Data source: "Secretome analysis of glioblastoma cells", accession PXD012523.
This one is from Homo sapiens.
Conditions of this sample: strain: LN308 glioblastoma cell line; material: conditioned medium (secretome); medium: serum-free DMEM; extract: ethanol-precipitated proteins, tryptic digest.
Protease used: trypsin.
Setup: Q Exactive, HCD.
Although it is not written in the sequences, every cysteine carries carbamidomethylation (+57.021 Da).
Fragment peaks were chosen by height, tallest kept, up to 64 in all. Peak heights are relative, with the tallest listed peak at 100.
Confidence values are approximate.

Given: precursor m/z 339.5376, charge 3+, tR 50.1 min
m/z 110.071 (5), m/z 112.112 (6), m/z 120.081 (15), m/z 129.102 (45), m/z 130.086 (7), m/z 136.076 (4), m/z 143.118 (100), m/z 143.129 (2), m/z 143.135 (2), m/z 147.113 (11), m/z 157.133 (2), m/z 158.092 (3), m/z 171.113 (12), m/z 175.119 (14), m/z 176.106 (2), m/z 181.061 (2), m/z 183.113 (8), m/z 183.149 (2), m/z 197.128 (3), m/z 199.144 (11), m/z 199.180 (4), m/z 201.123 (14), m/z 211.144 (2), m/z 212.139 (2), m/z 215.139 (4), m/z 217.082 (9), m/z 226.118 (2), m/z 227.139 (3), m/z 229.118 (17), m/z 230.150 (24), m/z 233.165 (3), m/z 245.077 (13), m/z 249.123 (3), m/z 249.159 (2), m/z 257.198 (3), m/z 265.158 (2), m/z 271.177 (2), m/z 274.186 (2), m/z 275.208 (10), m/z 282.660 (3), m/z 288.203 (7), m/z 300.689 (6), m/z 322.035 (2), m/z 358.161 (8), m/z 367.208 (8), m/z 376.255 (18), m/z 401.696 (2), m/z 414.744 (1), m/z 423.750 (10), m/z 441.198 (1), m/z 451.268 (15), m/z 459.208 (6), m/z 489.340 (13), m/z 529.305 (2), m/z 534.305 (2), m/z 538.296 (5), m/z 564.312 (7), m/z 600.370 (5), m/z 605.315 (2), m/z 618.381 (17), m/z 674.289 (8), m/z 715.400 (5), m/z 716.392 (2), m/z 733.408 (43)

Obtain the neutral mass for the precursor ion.
That works out to 1015.591 Da: (m/z − 1.00728) × 3.

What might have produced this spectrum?
GLIDEITKK (confidence 0.99)

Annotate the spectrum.
y1-H2O 129.10
y1-NH3 130.09
a2 143.12
y1 147.11
b2 171.11
IT-H2O internal 197.13
ID-CO internal 201.12
TK-H2O internal 212.14
IT internal 215.14
DE-CO internal 217.08
ID internal 229.12
TK internal 230.15
DE internal 245.08
y2-H2O 257.20
y2 275.21
y5-H2O 2+ 300.69
IDE internal 358.16
y6 2+ 367.21
y3 376.26
y7-H2O 2+ 414.74
y7 2+ 423.75
DEIT internal 459.21
y4 489.34
y5-H2O 600.37
y5 618.38
y6-H2O 715.40
y6 733.41